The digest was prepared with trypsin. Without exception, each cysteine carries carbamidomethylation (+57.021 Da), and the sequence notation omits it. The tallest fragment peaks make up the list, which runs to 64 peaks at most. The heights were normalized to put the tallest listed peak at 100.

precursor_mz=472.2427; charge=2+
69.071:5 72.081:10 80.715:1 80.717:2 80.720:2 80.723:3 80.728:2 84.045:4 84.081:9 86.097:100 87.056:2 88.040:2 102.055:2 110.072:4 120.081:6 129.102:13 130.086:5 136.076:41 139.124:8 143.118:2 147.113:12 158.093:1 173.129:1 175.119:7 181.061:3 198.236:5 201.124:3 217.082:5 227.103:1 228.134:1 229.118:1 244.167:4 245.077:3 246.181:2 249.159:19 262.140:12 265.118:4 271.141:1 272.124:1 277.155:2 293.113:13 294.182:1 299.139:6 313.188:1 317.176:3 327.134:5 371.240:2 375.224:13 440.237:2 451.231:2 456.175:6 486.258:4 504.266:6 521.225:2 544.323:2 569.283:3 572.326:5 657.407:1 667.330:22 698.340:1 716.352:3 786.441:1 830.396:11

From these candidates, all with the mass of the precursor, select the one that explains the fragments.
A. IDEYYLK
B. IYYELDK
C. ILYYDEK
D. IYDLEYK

Pick B, IYYELDK. b and y ions matched: 4 for A, 7 for B, 2 for C and 4 for D.

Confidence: very strong
Identified fragments: [(86.10, "immonium L/I"), (136.08, "immonium Y"), (667.33, "y5"), (249.16, "a2"), (129.10, "y1-H2O"), (293.11, "int. YE"), (375.22, "y3"), (262.14, "y2"), (147.11, "y1"), (830.40, "y6"), (84.08, "immonium K-NH3"), (299.14, "int. YY-CO"), (504.27, "y4"), (456.18, "int. YYE"), (327.13, "int. YY"), (130.09, "y1-NH3"), (265.12, "int. YE-CO"), (84.05, "immonium E-H2O"), (486.26, "y4-H2O"), (201.12, "int. LD-CO"), (102.06, "immonium E"), (277.16, "b2"), (521.23, "int. YELD"), (88.04, "immonium D"), (229.12, "int. LD")]